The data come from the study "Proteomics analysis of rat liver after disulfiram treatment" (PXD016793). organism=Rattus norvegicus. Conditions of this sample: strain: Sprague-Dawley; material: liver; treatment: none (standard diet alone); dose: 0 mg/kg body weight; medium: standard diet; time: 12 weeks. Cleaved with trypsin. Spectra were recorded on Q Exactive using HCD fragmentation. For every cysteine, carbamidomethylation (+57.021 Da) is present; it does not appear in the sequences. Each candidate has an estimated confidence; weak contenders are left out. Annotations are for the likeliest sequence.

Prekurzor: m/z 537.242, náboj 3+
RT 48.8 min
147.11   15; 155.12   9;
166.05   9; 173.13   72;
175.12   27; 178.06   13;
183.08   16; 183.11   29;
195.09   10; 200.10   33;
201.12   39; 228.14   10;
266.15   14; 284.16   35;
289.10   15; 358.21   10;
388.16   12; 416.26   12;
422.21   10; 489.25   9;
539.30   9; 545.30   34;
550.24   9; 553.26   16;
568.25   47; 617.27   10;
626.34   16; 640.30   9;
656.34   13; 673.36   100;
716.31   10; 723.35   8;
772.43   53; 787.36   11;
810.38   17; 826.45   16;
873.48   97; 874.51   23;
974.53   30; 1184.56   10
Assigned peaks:
b6 568.25
y8-64 810.38
y1 147.11
y4 422.21
y4-64 358.21
y6 716.31
y5-64 489.25
b6-18 550.24
y7-64 723.35
Peptide: SAHGTNPASAYMAGM(ox)K
Conf.: likely
Not ruled out: SAHGTNPASAYM(ox)AGMK (long shot)
The site of the modification is ambiguous.
Precursor neutral mass: 1608.704 Da